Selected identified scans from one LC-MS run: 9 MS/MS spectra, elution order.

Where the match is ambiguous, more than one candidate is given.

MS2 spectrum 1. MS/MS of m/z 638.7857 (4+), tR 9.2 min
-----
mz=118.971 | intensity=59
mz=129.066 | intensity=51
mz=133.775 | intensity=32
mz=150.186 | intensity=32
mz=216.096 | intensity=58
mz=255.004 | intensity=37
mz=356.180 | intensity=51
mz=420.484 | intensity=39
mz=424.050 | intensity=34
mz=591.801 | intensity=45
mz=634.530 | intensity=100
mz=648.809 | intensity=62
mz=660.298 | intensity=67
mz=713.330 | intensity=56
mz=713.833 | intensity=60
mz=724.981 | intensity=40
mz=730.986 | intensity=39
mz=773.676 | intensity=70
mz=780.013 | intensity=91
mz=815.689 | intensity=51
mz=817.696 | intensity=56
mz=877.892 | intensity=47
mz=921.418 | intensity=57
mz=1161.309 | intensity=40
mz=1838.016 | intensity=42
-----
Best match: TNEQTHSSNQENNKNDENHRR
How sure: 0.90
Precursor mass error: -0.3 ppm | Order not shown by the fragments: E3-T5, S8-Q10, N12-D16, E17-R21
Fragment assignments:
- 634.530: precursor-NH3 4+
- 660.298: y(16) 3+
- 648.809: y(10) 2+
- 713.833: y(11) 2+ M+1
- 216.096: b(2)
- 921.418: y(15) 2+
- 817.696: y(20) 3+
- 713.330: y(11) 2+
- 356.180: y(5) 2+
- 877.892: y(14) 2+

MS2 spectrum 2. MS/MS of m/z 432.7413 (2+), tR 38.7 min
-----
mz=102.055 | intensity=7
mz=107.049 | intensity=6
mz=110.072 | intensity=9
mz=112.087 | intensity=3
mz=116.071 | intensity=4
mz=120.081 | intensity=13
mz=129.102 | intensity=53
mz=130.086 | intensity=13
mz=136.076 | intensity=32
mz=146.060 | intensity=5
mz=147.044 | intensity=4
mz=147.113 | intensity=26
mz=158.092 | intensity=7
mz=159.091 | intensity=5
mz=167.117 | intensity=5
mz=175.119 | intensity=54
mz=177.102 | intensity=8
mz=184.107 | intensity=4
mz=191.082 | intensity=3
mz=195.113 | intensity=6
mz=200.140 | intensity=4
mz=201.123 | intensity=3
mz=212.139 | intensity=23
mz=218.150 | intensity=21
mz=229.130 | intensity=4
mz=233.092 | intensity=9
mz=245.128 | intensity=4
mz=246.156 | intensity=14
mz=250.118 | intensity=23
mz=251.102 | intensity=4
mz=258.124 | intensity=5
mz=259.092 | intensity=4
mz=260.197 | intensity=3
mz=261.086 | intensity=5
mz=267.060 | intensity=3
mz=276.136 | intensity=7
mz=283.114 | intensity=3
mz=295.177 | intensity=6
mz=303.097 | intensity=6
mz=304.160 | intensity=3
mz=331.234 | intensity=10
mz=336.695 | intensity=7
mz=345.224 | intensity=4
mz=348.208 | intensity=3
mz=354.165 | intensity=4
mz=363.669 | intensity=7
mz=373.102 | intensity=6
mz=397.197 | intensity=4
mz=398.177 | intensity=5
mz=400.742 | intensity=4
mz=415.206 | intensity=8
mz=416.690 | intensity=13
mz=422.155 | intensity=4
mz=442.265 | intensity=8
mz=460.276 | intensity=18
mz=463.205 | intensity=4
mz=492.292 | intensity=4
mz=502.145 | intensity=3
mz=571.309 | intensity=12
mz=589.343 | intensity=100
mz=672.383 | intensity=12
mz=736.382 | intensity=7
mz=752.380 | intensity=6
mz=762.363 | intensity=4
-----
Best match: KM[Oxidation]PFIGR
How sure: 0.99
Precursor mass error: -0.8 ppm | Protein: Sphingosine-1-phosphate lyase 1 (Sgpl1, Q8R0X7) | Protein positions: 80-86 | Order not shown by the fragments: I5-G6
Fragment assignments:
- 589.343: y(5)
- 175.119: y(1)
- 212.139: b(2)-CH4SO
- 120.081: immonium F
- 672.383: y(6)-CH4SO
- 276.136: b(2)
- 736.382: y(6)
- 158.092: y(1)-NH3
- 295.177: y(5) 2+
- 258.124: b(2)-H2O
- 400.742: precursor-CH4SO 2+
- 492.292: y(4)
- 345.224: y(3)
- 112.087: immonium R-NH3

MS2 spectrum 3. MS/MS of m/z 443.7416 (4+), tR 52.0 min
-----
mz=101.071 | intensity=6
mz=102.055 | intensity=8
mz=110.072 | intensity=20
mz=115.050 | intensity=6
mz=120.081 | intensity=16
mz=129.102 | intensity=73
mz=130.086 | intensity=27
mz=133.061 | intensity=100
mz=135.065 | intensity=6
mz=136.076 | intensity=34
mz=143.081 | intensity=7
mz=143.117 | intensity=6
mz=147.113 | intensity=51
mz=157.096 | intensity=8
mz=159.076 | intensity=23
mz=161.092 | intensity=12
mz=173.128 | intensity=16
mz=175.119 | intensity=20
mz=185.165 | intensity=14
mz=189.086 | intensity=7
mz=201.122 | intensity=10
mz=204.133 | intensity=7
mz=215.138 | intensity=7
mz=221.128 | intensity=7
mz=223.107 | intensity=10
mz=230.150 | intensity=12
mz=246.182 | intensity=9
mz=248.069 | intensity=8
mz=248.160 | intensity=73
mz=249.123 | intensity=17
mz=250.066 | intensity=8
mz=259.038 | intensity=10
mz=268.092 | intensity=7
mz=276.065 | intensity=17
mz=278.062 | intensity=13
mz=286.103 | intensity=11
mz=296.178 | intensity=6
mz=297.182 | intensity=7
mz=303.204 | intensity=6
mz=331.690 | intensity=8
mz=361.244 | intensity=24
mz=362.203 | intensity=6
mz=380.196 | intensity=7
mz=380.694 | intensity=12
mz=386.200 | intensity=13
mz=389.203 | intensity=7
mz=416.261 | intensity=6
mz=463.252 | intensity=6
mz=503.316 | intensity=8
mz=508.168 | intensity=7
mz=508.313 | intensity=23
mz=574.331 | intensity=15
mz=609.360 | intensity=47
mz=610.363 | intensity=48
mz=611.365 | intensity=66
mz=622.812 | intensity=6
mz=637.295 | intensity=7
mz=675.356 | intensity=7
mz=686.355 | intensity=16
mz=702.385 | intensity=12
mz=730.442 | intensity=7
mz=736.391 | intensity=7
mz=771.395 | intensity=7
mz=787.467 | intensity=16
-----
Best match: TSLVKEQFHQGTAAVR
How sure: 0.90
Precursor mass error: -0.2 ppm | Order not shown by the fragments: T1-S2, L3-V4, K5-H9, G11-T12, A13-V15
Fragment assignments:
- 175.119: y(1)
- 110.072: immonium H
- 686.355: y(12) 2+
- 120.081: immonium F
- 574.331: y(6)
- 702.385: y(7)
- 161.092: a(2)
- 102.055: immonium E
- 189.086: b(2)
- 416.261: y(4)
- 101.071: immonium Q

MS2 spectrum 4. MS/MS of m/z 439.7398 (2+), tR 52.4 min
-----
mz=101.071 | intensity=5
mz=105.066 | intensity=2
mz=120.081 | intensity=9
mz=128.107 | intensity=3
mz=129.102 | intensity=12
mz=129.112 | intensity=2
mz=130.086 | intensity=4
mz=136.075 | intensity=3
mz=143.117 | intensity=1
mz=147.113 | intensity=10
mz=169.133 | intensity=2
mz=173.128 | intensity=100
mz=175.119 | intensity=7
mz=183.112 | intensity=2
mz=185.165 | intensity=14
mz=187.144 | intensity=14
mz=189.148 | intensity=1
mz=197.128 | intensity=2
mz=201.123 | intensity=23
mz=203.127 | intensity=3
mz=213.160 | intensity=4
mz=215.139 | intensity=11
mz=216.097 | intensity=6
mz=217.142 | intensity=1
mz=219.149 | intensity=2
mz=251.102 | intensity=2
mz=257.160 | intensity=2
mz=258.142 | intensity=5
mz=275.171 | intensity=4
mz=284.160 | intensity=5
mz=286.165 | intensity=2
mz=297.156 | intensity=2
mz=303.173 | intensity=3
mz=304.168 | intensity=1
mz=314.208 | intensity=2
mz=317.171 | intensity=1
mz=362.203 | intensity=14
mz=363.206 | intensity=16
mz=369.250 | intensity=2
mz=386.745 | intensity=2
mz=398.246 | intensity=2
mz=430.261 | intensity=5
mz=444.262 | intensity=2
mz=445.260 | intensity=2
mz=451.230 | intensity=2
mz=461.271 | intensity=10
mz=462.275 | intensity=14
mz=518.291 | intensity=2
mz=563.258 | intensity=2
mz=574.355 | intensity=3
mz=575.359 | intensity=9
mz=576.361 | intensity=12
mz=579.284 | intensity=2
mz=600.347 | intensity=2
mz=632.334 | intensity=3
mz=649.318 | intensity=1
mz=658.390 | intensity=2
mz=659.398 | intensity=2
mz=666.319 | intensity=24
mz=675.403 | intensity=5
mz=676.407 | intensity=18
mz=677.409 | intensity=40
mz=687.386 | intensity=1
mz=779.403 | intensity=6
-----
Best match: VLSQFER
How sure: 0.90
Precursor mass error: -0.8 ppm | Protein: Sodium channel protein type 7 subunit alpha (Scn7a, B1AYL1) | Protein positions: 1037-1043 | Order not shown by the fragments: F5-E6
Fragment assignments:
- 666.319: y(5)
- 185.165: a(2)
- 120.081: immonium F
- 175.119: y(1)
- 779.403: y(6)
- 101.071: immonium Q
- 213.160: b(2)
- 579.284: y(4)
- 129.112: immonium R
- 451.230: y(3)

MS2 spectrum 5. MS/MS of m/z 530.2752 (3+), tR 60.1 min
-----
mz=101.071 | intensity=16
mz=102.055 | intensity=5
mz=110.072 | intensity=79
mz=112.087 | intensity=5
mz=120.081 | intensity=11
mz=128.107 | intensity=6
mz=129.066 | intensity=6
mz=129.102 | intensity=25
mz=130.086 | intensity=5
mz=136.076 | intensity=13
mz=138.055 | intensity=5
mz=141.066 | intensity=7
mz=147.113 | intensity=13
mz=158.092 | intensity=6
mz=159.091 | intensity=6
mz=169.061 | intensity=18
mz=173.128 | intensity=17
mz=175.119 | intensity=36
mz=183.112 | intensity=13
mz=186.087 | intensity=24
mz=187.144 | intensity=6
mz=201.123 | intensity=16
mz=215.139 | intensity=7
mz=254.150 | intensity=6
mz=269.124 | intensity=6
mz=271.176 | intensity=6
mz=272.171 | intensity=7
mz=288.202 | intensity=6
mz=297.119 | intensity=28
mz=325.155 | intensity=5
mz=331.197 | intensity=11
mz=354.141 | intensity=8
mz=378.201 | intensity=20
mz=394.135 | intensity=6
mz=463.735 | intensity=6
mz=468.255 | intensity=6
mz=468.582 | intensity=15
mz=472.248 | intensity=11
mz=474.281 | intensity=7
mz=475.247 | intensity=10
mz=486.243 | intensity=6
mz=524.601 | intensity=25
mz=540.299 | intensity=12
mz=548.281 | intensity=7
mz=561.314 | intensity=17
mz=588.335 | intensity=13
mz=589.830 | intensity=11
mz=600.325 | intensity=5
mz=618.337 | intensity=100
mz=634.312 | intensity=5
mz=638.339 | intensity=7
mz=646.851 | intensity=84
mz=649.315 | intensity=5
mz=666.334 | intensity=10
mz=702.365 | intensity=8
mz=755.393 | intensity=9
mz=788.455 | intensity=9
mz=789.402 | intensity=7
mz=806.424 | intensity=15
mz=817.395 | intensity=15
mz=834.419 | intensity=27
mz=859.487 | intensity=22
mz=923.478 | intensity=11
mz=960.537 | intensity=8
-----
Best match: [Gln->pyro-Glu]-QGQGGVRPAHGSWLR
How sure: 0.99
Precursor mass error: +1.2 ppm | Protein: Ectonucleoside triphosphate diphosphohydrolase 7 (Entpd7, Q3TCT4) | Protein positions: 532-546 | Order not shown by the fragments: Q1-G2, P8-A9
Fragment assignments:
- 618.337: y(5)
- 646.851: y(12) 2+
- 110.072: immonium H
- 175.119: y(1)
- 297.119: b(3)
- 834.419: b(9)
- 524.601: precursor-NH3 3+
- 186.087: int(GQ)
- 378.201: y(6) 2+
- 169.061: b(2)
- 561.314: y(4)
- 101.071: immonium Q
- 817.395: b(9)-NH3
- 806.424: a(9)
- 540.299: y(9) 2+
- 923.478: y(8)
- 589.830: y(10) 2+
- 666.334: b(7)
- 755.393: y(6)
- 354.141: b(4)
- 702.365: y(13)-NH3 2+
- 141.066: a(2)
- 474.281: y(3)
- 638.339: y(12)-NH3 2+
- 159.091: immonium W
- 269.124: a(3)
- 158.092: y(1)-NH3
- 288.202: y(2)
- 271.176: y(2)-NH3
- 394.135: b(5)-NH3
- 486.243: b(10) 2+
- 112.087: immonium R-NH3
- 600.325: y(5)-H2O
- 325.155: b(7)-NH3 2+

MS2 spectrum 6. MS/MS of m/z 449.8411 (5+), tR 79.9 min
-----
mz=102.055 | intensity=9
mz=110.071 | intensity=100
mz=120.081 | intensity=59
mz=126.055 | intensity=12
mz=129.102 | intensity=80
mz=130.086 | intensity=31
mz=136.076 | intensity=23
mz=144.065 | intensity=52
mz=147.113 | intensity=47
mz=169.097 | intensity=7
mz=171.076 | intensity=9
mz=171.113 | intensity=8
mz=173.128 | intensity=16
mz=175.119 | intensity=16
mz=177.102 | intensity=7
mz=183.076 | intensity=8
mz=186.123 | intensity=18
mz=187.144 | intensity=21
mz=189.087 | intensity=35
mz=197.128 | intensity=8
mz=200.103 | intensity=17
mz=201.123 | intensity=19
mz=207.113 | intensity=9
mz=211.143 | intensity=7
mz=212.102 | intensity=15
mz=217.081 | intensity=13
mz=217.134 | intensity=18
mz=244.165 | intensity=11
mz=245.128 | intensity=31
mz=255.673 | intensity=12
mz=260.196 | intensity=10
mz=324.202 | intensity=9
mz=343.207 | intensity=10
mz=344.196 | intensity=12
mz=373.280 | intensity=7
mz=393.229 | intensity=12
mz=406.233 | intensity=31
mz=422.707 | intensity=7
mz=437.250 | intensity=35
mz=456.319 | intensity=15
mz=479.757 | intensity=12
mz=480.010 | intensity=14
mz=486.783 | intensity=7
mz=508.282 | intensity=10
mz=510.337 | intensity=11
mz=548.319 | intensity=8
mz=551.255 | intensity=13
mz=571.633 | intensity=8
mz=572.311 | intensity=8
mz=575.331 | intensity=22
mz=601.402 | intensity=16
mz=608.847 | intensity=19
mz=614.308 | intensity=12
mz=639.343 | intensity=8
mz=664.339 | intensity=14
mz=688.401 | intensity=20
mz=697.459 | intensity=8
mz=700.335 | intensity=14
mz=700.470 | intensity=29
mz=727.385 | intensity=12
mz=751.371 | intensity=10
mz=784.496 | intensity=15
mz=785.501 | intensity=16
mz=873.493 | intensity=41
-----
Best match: DTIGKETFHPFVPEHHLIK
How sure: 0.99
Precursor mass error: -0.0 ppm | Protein: Glycoprotein-N-acetylgalactosamine 3-beta-galactosyltransferase 1 (C1galt1, Q9JJ06) | Protein positions: 259-277 | Order not shown by the fragments: D1-T2, G4-H9, P10-F11, P13-E14
Fragment assignments:
- 110.071: immonium H
- 129.102: y(1)-H2O
- 120.081: immonium F
- 147.113: y(1)
- 873.493: y(7)
- 437.250: y(7) 2+
- 189.087: a(2)
- 406.233: y(10) 3+
- 130.086: y(1)-NH3
- 245.128: int(PF)
- 187.144: y(3) 2+
- 608.847: y(10) 2+
- 186.123: int(GK)
- 217.134: int(PF-CO)
- 217.081: b(2)
- 727.385: int(PEHHLI)
- 344.196: int(PFV)
- 255.673: y(4) 2+
- 510.337: y(4)
- 260.196: y(2)
- 324.202: y(5) 2+
- 102.055: immonium E
- 639.343: y(16) 3+
- 197.128: int(VP)
- 171.113: int(IG)
- 486.783: y(8) 2+
- 373.280: y(3)

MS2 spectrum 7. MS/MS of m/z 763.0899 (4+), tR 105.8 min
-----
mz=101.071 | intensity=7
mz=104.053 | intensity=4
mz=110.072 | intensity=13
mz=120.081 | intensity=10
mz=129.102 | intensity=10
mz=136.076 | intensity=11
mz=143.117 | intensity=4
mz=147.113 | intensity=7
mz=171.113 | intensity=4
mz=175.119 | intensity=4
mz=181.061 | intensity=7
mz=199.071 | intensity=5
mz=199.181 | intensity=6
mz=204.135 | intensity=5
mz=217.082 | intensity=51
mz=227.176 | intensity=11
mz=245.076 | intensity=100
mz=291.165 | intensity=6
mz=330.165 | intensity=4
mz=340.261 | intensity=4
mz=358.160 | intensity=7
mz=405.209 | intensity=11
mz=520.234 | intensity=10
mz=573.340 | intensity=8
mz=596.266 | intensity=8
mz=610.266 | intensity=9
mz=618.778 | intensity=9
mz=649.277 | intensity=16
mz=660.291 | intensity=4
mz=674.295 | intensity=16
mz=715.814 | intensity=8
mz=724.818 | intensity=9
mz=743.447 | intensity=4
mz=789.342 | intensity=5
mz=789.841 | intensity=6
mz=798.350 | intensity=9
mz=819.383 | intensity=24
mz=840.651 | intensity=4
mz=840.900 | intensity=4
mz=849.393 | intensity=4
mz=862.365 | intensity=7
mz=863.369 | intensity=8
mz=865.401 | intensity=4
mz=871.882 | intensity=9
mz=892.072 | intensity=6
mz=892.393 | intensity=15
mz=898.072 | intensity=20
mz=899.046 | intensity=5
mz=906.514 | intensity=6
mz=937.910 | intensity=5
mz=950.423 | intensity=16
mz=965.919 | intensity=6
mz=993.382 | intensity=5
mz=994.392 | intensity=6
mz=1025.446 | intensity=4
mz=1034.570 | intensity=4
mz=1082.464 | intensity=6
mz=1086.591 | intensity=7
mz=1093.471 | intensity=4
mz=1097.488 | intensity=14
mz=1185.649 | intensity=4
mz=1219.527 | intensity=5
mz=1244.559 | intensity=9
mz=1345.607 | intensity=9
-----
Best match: DEIPGDNNHNLYGHQTFFMGIEDNSGK
How sure: 0.99
Precursor mass error: -0.1 ppm | Protein: Sucrase-isomaltase, intestinal (Sis, F8VQM5) | Protein positions: 254-280 | Order not shown by the fragments: D1-E2, P4-L11, Y12-Q15, G20-I21
Fragment assignments:
- 245.076: b(2)
- 217.082: a(2)
- 819.383: y(8)
- 898.072: y(24) 3+
- 649.277: y(6)
- 950.423: y(9)
- 1097.488: y(10)
- 110.072: immonium H
- 405.209: y(4)
- 136.076: immonium Y
- 520.234: y(5)
- 129.102: y(1)-H2O
- 120.081: immonium F
- 1244.559: y(11)
- 610.266: b(11) 2+
- 1345.607: y(12)
- 358.160: b(3)
- 147.113: y(1)
- 101.071: immonium Q
- 291.165: y(3)
- 204.135: y(2)
- 1219.527: b(11)
- 143.117: int(GI-CO)
- 171.113: int(GI)
- 104.053: immonium M
- 330.165: a(3)

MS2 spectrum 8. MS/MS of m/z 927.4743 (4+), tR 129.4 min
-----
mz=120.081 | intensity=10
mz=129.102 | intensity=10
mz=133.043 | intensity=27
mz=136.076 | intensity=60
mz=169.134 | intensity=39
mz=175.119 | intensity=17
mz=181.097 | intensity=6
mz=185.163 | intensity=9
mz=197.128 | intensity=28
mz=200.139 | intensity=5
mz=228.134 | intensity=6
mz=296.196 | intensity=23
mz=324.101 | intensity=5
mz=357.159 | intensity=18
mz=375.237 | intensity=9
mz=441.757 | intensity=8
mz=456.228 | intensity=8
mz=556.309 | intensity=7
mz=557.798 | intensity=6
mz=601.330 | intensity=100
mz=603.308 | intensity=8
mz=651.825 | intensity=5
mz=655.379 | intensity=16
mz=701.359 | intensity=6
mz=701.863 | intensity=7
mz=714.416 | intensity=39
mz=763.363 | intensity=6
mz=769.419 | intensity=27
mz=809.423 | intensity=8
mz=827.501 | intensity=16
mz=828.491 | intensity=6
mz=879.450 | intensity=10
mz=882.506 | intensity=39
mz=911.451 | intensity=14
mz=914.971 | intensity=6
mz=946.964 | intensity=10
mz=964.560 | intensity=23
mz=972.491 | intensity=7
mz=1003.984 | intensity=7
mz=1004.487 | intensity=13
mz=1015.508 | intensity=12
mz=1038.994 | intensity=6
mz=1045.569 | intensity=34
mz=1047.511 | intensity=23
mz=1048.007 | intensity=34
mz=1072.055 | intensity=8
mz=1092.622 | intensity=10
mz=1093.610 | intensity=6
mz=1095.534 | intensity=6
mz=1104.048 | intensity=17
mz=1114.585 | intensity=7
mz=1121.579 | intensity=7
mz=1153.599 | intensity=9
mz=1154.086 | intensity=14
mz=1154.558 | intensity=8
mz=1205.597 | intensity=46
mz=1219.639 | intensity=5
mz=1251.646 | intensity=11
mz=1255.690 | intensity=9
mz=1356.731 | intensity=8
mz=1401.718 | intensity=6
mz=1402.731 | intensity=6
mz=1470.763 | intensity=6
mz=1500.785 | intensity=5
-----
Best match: KGQELVNIYC[Carbamidomethyl]PVVISNAGM[Oxidation]FNTYQHLLPETVR
How sure: 0.99
Precursor mass error: +0.9 ppm | Protein: All-trans-retinol 13,14-reductase (Retsat, Q64FW2) | Protein positions: 337-368 | Order not shown by the fragments: K1-L5, G18-M19, P28-E29, T30-V31
Fragment assignments:
- 601.330: y(5)
- 136.076: immonium Y
- 1205.597: b(10)
- 169.134: int(PV-CO)
- 882.506: b(8)
- 714.416: y(6)
- 1045.569: b(9)
- 1048.007: y(18) 2+ M+1
- 197.128: int(PV)
- 769.419: b(7)
- 133.043: immonium C(cam)
- 296.196: int(PVV)
- 964.560: y(8)
- 1047.511: y(18) 2+
- 357.159: int(C[Carbamidomethyl]PV)
- 175.119: y(1)
- 1104.048: y(19) 2+
- 655.379: b(6)
- 827.501: y(7)
- 911.451: y(15) 2+
- 1004.487: y(17) 2+ M+1
- 1015.508: y(18)-CH4SO 2+
- 1251.646: y(22) 2+
- 1092.622: y(9)
- 946.964: y(16) 2+
- 120.081: immonium F
- 879.450: y(15)-CH4SO 2+
- 1153.599: y(20) 2+
- 1255.690: y(10)
- 375.237: y(3)
- 1072.055: y(19)-CH4SO 2+
- 441.757: b(8) 2+
- 456.228: int(C[Carbamidomethyl]PVV)
- 603.308: b(10) 2+
- 809.423: y(13) 2+
- 1356.731: y(11)
- 556.309: b(5)
- 1121.579: y(20)-CH4SO 2+
- 701.863: b(12) 2+ M+1
- 1003.984: y(17) 2+
- 1095.534: y(19)-NH3 2+
- 228.134: int(NI)
- 701.359: b(12) 2+
- 1470.763: y(12)
- 1402.731: b(12) M+1
- 1401.718: b(12)
- 914.971: y(16)-CH4SO 2+
- 1038.994: y(18)-NH3 2+
- 200.139: int(NI-CO)
- 1219.639: y(22)-CH4SO 2+
- 651.825: b(11) 2+
- 324.101: int(YC[Carbamidomethyl])
- 1500.785: b(13)

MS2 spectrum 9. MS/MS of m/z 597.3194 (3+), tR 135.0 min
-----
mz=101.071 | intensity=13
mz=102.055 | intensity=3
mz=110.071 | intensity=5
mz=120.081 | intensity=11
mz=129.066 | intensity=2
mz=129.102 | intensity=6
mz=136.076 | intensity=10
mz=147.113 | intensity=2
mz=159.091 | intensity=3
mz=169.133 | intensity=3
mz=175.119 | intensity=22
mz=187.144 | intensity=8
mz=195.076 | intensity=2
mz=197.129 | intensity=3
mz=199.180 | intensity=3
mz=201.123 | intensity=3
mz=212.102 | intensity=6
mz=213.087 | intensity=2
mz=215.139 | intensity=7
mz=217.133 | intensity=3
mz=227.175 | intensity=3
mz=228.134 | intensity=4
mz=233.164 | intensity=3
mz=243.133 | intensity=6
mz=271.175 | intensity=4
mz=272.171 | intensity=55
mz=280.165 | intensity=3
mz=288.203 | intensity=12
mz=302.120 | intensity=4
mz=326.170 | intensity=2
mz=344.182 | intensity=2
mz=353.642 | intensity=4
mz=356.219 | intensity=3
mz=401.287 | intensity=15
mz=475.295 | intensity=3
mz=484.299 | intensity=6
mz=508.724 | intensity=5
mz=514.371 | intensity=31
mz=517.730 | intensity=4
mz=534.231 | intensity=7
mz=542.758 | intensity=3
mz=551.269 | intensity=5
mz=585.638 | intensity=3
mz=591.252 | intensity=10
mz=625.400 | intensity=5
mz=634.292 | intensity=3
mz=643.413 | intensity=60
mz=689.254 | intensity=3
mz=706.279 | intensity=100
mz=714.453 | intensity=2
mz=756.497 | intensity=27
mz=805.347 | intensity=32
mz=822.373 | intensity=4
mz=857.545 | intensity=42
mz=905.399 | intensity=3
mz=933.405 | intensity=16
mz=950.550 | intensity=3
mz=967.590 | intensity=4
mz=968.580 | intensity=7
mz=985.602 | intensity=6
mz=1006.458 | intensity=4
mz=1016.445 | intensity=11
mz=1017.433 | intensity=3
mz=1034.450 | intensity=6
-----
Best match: DRFDGDVQTLELLLR
How sure: 0.99
Precursor mass error: -0.4 ppm | Protein: Uncharacterized aarF domain-containing protein kinase 5 (Adck5, Q80V03) | Protein positions: 236-250 | Order not shown by the fragments: D1-D4
Fragment assignments:
- 706.279: b(6)
- 643.413: y(5)
- 857.545: y(7)
- 805.347: b(7)
- 514.371: y(4)
- 756.497: y(6)
- 175.119: y(1)
- 933.405: b(8)
- 401.287: y(3)
- 101.071: immonium Q
- 288.203: y(2)
- 120.081: immonium F
- 1016.445: b(9)-H2O
- 591.252: b(5)
- 187.144: int(TL-CO)
- 534.231: b(4)
- 215.139: int(TL)
- 968.580: y(8)-NH3
- 985.602: y(8)
- 1034.450: b(9)
- 484.299: y(8)-H2O 2+
- 243.133: int(LE)
- 508.724: b(9)-H2O 2+
- 625.400: y(5)-H2O
- 967.590: y(8)-H2O
- 228.134: int(VQ)
- 1006.458: a(9)
- 517.730: b(9) 2+
- 353.642: b(6) 2+
- 271.175: y(2)-NH3
- 227.175: int(LL)
- 1017.433: b(9)-NH3
- 356.219: int(LEL)
- 199.180: int(LL-CO)
- 197.129: int(TL-H2O)
- 102.055: immonium E
- 689.254: b(6)-NH3
- 344.182: int(TLE)
- 326.170: int(TLE-H2O)

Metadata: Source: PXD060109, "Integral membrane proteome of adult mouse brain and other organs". Sample origin: Mus musculus. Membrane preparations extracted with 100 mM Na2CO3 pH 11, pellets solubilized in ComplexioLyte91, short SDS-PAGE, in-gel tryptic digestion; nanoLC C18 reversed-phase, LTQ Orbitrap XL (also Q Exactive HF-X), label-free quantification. The sample: genotype: wild type; material: intestine; extract: integral membrane fraction (carbonate-extracted); time: adult. Proteolysis: trypsin.